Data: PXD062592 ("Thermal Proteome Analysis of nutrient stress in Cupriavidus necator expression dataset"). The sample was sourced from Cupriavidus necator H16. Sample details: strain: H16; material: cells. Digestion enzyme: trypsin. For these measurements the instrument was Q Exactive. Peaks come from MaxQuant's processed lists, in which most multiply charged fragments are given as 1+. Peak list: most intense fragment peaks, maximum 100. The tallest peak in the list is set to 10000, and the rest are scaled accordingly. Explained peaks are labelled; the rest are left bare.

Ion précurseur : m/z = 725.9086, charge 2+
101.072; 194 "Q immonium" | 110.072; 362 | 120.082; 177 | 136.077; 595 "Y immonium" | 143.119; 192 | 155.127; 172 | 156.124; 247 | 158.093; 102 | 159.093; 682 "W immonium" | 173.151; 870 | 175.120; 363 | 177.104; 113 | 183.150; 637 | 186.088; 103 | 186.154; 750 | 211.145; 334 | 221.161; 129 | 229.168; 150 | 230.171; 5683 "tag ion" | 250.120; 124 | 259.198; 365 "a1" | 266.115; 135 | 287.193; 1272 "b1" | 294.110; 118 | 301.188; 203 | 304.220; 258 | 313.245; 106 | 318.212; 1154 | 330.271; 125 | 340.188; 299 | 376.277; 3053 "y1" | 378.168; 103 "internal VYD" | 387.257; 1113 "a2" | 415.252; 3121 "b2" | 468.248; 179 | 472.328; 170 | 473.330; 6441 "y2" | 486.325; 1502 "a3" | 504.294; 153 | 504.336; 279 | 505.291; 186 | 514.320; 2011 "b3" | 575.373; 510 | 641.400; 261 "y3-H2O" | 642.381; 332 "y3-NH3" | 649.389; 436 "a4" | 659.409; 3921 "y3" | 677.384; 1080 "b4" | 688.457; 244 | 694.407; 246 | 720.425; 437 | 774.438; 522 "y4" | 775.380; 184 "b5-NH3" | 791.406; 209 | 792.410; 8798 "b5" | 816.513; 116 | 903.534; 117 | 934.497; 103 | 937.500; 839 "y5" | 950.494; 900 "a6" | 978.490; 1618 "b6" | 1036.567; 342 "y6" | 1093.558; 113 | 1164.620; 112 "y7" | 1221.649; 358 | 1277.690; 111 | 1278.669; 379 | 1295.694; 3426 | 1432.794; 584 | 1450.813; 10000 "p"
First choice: (+229.16)-GQVYDWPK(+229.16)
Est. probability: 99%
Alternative assignments: none
PTMs: a TMT 6/10/11-plex tag on the N-terminus and a TMT 6/10/11-plex tag on K8
Elemental formula: C63[13C]8H105N13[15N]2O17
Precursor mass error: +0.3 ppm
Matched intensity: 79%
Cleavages seen: 7 of 7
Protein match: Aconitate hydratase (acnA, Q0K8F1)
Protein positions: 630-637
Species: Cupriavidus necator
Residues whose order the peaks leave open: none